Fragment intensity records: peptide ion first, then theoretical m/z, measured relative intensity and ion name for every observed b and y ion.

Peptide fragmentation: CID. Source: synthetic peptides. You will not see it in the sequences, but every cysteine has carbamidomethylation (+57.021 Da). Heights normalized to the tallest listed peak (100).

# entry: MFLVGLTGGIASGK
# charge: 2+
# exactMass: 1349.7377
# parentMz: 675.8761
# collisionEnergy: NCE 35
860.484; 100 <y10>
589.330; 42 <y7>
690.378; 41 <y8>
392.200; 37 <b3>
959.552; 36 <y11>
661.374; 23 <b6>
491.269; 21 <b4>
762.422; 18 <b7>
279.116; 17 <b2>
1072.636; 15 <y12>
803.462; 15 <y9>
1060.586; 15 <b11>
536.822; 14 <y12++>
532.309; 13 <y6>
291.166; 11 <y3>
362.203; 8 <y4>
989.549; 8 <b10>
548.290; 7 <b5>
1147.618; 6 <b12>
819.443; 5 <b8>
475.287; 3 <y5>
876.465; 2 <b9>
610.356; 2 <y13++>
204.134; 2 <y2>
1204.639; 1 <b13>
1219.704; 1 <y13>
480.280; 1 <y11++>
402.235; 1 <y9++>

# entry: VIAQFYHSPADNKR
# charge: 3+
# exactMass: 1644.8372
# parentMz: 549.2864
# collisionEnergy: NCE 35
717.350; 100 <y12++>
773.892; 11 <y13++>
681.831; 10 <y11++>
617.802; 6 <y10++>
213.160; 6 <b2>
700.374; 4 <y6>
462.736; 4 <y8++>
532.284; 2 <y4>
787.406; 2 <y7>
417.257; 2 <y3>
394.206; 2 <y7++>
350.690; 1 <y6++>
284.197; 1 <b3>
473.743; 1 <b8++>
175.119; 1 <y1>
412.255; 1 <b4>
522.269; 1 <b9++>
603.321; 1 <y5>
924.465; 1 <y8>
559.324; 1 <b5>
209.132; 1 <y3++>
615.301; 1 <b11++>
859.446; 1 <b7>
736.370; 1 <b13++>
722.387; 1 <b6>
430.227; 1 <b7++>
946.478; 1 <b8>
303.214; 1 <y2>
302.164; 1 <y5++>
1229.595; 1 <b11>
1087.528; 1 <y9>
1234.596; 1 <y10>
1114.568; 1 <b10>
544.268; 1 <y9++>
1043.531; 1 <b9>
1343.638; 1 <b12>

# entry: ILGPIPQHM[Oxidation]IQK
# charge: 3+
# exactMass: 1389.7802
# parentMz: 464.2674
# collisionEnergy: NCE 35
582.813; 100 <y10++>
639.355; 14 <y11++>
227.175; 8 <b2>
449.234; 5 <y7++>
554.303; 4 <y9++>
400.708; 1 <y6++>
284.197; 1 <b3>
502.273; 1 <b9++>
505.776; 1 <y8++>
897.461; 1 <y7>
147.113; 1 <y1>
381.250; 1 <b4>
388.255; 1 <y3>
535.291; 1 <y4>
494.334; 1 <b5>
268.149; 1 <y4++>
591.386; 1 <b6>
800.408; 1 <y6>
672.350; 1 <y5>
275.171; 1 <y2>
719.445; 1 <b7>
1116.623; 1 <b10>
856.504; 1 <b8>
1107.598; 1 <y9>

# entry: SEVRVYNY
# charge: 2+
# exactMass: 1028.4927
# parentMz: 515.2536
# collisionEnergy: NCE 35
848.426; 100 <b7>
734.383; 91 <b6>
296.124; 50 <y2>
813.425; 48 <y6>
571.320; 37 <b5>
182.081; 35 <y1>
424.717; 28 <b7++>
217.082; 26 <b2>
459.187; 24 <y3>
472.251; 21 <b4>
714.357; 19 <y5>
558.256; 12 <y4>
316.150; 5 <b3>
407.216; 4 <y6++>
367.695; 1 <b6++>
286.164; 1 <b5++>
942.468; 1 <y7>
357.682; 1 <y5++>

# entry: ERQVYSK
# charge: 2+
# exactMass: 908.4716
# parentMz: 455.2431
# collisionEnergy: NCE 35
780.436; 100 <y6>
390.722; 45 <y6++>
676.341; 25 <b5>
763.373; 22 <b6>
513.278; 11 <b4>
234.145; 11 <y2>
397.208; 11 <y3>
147.113; 7 <y1>
414.210; 6 <b3>
382.190; 3 <b6++>
286.151; 3 <b2>
496.277; 3 <y4>
624.335; 3 <y5>
338.674; 1 <b5++>
257.143; 1 <b4++>
248.642; 1 <y4++>

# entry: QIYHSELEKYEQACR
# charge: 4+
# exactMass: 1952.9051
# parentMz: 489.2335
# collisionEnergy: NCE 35
646.320; 100 <b10++>
598.790; 45 <y9++>
571.595; 23 <y13+++>
542.248; 16 <y8++>
542.272; 16 <b4>
471.554; 15 <y11+++>
706.827; 14 <y11++>
406.187; 12 <y3>
663.288; 10 <y5>
663.311; 10 <y10++>
361.834; 10 <y8+++>
477.727; 8 <y7++>
534.245; 8 <y4>
517.240; 7 <y12+++>
335.150; 5 <y2>
710.841; 4 <b11++>
399.529; 4 <y9+++>
609.289; 3 <y14+++>
413.679; 3 <y6++>
474.230; 2 <b11+++>
826.351; 2 <y6>
405.213; 2 <b3>
267.626; 1 <y4++>
175.119; 1 <y1>
242.150; 1 <b2>
442.543; 1 <y10+++>
593.938; 1 <b14+++>
315.156; 1 <b5++>
629.304; 1 <b5>
436.219; 1 <b7++>
540.595; 1 <b13+++>
758.347; 1 <b6>
271.640; 1 <b4++>
376.861; 1 <b9+++>
203.597; 1 <y3++>
431.215; 1 <b10+++>
500.740; 1 <b8++>
564.788; 1 <b9++>
332.148; 1 <y5++>
810.389; 1 <b13++>
775.357; 1 <y12++>
954.446; 1 <y7>
1000.473; 1 <b8>
890.404; 1 <b14++>
168.078; 1 <y2++>
913.431; 1 <y14++>
1196.573; 1 <y9>
871.431; 1 <b7>

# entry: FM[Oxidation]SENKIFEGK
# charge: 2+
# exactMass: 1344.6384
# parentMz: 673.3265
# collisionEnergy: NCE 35
1051.542; 100 <y9>
1142.519; 57 <b9>
480.245; 43 <y4>
866.408; 29 <b7>
599.792; 28 <y10++>
835.467; 25 <y7>
526.275; 24 <y9++>
593.329; 22 <y5>
1013.476; 18 <b8>
204.134; 15 <y2>
964.510; 15 <y8>
295.111; 13 <b2>
1199.540; 10 <b10>
721.424; 9 <y6>
333.177; 9 <y3>
753.324; 8 <b6>
625.229; 6 <b5>
511.186; 4 <b4>
382.143; 4 <b3>
418.237; 2 <y7++>
482.759; 2 <y8++>
1198.577; 1 <y10>
297.168; 1 <y5++>
377.165; 1 <b6++>
507.242; 1 <b8++>

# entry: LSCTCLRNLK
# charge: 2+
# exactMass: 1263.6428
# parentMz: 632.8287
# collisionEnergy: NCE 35
576.287; 100 <y9++>
532.771; 68 <y8++>
1118.545; 51 <b9>
503.234; 50 <b8++>
1005.460; 47 <b8>
904.503; 33 <y7>
530.341; 32 <y4>
803.456; 22 <y6>
622.232; 21 <b5>
559.776; 20 <b9++>
891.418; 17 <b7>
260.197; 16 <y2>
643.425; 15 <y5>
374.240; 14 <y3>
1064.534; 13 <y8>
402.231; 8 <y6++>
446.212; 7 <b7++>
361.154; 7 <b3>
462.202; 6 <b4>
201.123; 4 <b2>
1151.566; 3 <y9>
322.216; 2 <y5++>
735.316; 2 <b6>

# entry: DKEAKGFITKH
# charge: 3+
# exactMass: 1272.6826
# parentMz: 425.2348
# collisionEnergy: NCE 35
559.814; 100 <b10++>
156.077; 91 <y1>
515.788; 33 <y9++>
415.748; 26 <y7++>
498.303; 20 <y4>
385.219; 14 <y3>
990.525; 14 <b9>
351.700; 14 <y6++>
572.304; 14 <b5>
373.172; 13 <b3>
451.266; 11 <y8++>
889.478; 9 <b8>
444.209; 8 <b4>
244.129; 8 <b2>
702.393; 7 <y6>
323.190; 7 <y5++>
388.701; 6 <b7++>
495.766; 4 <b9++>
445.243; 4 <b8++>
249.655; 4 <y4++>
286.656; 3 <b5++>
284.172; 3 <y2>
315.166; 2 <b6++>
776.394; 2 <b7>
187.090; 2 <b3++>
629.325; 2 <b6>
579.835; 2 <y10++>
645.372; 2 <y5>
193.113; 1 <y3++>
830.488; 1 <y7>

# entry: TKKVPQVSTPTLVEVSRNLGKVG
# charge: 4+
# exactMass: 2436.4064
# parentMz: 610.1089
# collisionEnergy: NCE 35
734.928; 100 <y14++>
490.288; 42 <y14+++>
828.968; 41 <y16++>
785.452; 25 <y15++>
755.109; 25 <b21+++>
878.502; 21 <y17++>
587.351; 20 <y6>
743.452; 18 <y7>
485.290; 16 <b9++>
523.970; 15 <y15+++>
579.336; 13 <y11++>
391.250; 11 <b7++>
640.882; 9 <b12++>
712.411; 9 <b20+++>
686.401; 9 <y13++>
635.878; 8 <y12++>
353.537; 8 <y10+++>
969.573; 7 <b9>
661.041; 7 <y19+++>
457.313; 7 <b4>
830.484; 6 <y8>
465.280; 6 <y9++>
434.766; 6 <b8++>
341.716; 5 <b6++>
682.425; 5 <b6>
690.417; 5 <b13++>
655.709; 5 <b18+++>
533.816; 4 <b10++>
1068.113; 4 <b20++>
529.801; 4 <y10++>
693.404; 4 <b19+++>
554.366; 4 <b5>
230.150; 4 <b2>
565.661; 4 <b16+++>
781.493; 4 <b7>
503.628; 3 <b14+++>
779.460; 2 <y22+++>
586.004; 2 <y17+++>
360.224; 2 <y4>
868.525; 2 <b8>
1040.592; 2 <y20++>
804.472; 2 <b15++>
788.132; 2 <b22+++>
473.308; 2 <y5>
460.613; 1 <b13+++>
356.213; 1 <b10+++>
847.988; 1 <b16++>
427.591; 1 <b12+++>
303.203; 1 <y3>
358.245; 1 <b3>
415.746; 1 <y8++>
628.690; 1 <y18+++>
1167.673; 1 <b11>
1058.595; 1 <y10>
942.531; 1 <y18++>
229.160; 1 <b4++>
991.057; 1 <y19++>
929.553; 1 <y9>
424.254; 1 <y12+++>
294.179; 1 <y6++>
323.862; 1 <b9+++>
926.039; 1 <b17++>
310.522; 1 <y9+++>
228.146; 1 <b6+++>
175.108; 1 <y2>
277.687; 1 <b5++>
386.559; 1 <y11+++>
1157.664; 1 <y11>
261.169; 1 <b7+++>
1168.687; 1 <y22++>
372.230; 1 <y7++>
617.695; 1 <b17+++>
1280.757; 1 <b12>
248.489; 1 <y7+++>
237.158; 1 <y5++>
1270.748; 1 <y12>
1181.694; 1 <b22++>
1379.826; 1 <b13>

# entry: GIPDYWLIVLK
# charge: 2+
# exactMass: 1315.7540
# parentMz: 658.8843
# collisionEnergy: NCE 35
573.832; 100 <y9++>
630.374; 17 <y10++>
1146.656; 7 <y9>
845.419; 3 <b7>
1057.572; 2 <b9>
958.503; 2 <b8>
1170.656; 2 <b10>
359.265; 2 <y3>
472.349; 2 <y4>
585.433; 2 <y5>
771.513; 1 <y6>
546.256; 1 <b5>
260.197; 1 <y2>
525.305; 1 <y8++>
934.576; 1 <y7>
1049.603; 1 <y8>
732.335; 1 <b6>
386.260; 1 <y6++>
383.193; 1 <b4>
268.166; 1 <b3>
1259.740; 1 <y10>

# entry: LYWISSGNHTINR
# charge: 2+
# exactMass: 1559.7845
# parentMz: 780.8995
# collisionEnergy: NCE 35
985.481; 100 <y9>
642.826; 68 <y11++>
898.449; 35 <y8>
1098.565; 32 <y10>
463.234; 28 <b3>
811.417; 26 <y7>
503.294; 14 <y4>
724.357; 13 <y12++>
640.353; 13 <y5>
754.395; 12 <y6>
549.786; 11 <y10++>
1284.644; 10 <y11>
1058.505; 10 <b9>
493.244; 9 <y9++>
1272.637; 7 <b11>
1159.553; 7 <b10>
576.318; 6 <b4>
277.155; 6 <b2>
402.246; 5 <y3>
1386.680; 5 <b12>
289.162; 4 <y2>
663.350; 4 <b5>
750.382; 3 <b6>
921.446; 2 <b8>
449.728; 1 <y8++>
807.404; 1 <b7>
406.212; 1 <y7++>
377.701; 1 <y6++>
529.756; 1 <b9++>
580.280; 1 <b10++>
1447.708; 1 <y12>

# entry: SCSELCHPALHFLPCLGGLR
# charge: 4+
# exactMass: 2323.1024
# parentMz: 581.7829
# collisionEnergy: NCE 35
386.710; 100 <y7++>
776.855; 69 <b13++>
772.413; 60 <y7>
518.239; 49 <b13+++>
515.330; 37 <y5>
480.545; 30 <b12+++>
720.313; 29 <b12++>
402.246; 25 <y4>
620.996; 18 <y16+++>
646.779; 18 <b11++>
725.903; 14 <y13++>
248.070; 14 <b2>
664.010; 14 <y17+++>
603.934; 13 <b15+++>
516.787; 12 <y9++>
905.397; 10 <b15++>
746.364; 9 <y19+++>
675.361; 8 <y6>
550.590; 8 <b14+++>
258.169; 7 <y5++>
679.643; 5 <b18+++>
443.252; 5 <y8++>
660.636; 5 <b17+++>
794.432; 5 <y14++>
677.377; 5 <y12++>
464.145; 5 <b4>
345.224; 4 <y3>
431.522; 4 <b11+++>
529.957; 4 <y14+++>
484.271; 4 <y13+++>
885.497; 4 <y8>
874.318; 4 <b7>
874.448; 4 <y15++>
390.546; 4 <y10+++>
717.338; 3 <b19+++>
338.184; 3 <y6++>
486.189; 3 <b8++>
1032.566; 3 <y9>
451.920; 3 <y12+++>
335.102; 2 <b3>
428.241; 2 <y11+++>
930.990; 2 <y16++>
641.629; 2 <b16+++>
288.203; 2 <y2>
825.382; 2 <b14++>
175.119; 1 <y1>
173.116; 1 <y3++>
961.939; 1 <b16++>
1018.961; 1 <b18++>
577.229; 1 <b5>
1155.492; 1 <b10>
585.316; 1 <y10++>
971.371; 1 <b8>
583.301; 1 <y15+++>
995.511; 1 <y17++>
1042.408; 1 <b9>
1169.625; 1 <y10>
1075.503; 1 <b19++>
1039.027; 1 <y18++>
1552.703; 1 <b13>

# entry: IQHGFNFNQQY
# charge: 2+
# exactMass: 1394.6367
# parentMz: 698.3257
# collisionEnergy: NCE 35
607.789; 100 <b10++>
1086.512; 55 <b9>
552.241; 54 <y4>
310.140; 50 <y2>
292.153; 41 <b5++>
844.410; 40 <b7>
958.453; 31 <b8>
543.759; 30 <b9++>
583.299; 23 <b5>
813.353; 10 <y6>
379.209; 7 <b3>
438.198; 7 <y3>
1017.442; 4 <y8>
479.730; 4 <b8++>
641.784; 4 <y10++>
1154.501; 3 <y9>
242.150; 3 <b2>
1214.570; 3 <b10>
436.230; 2 <b4>
960.421; 1 <y7>
349.174; 1 <b6++>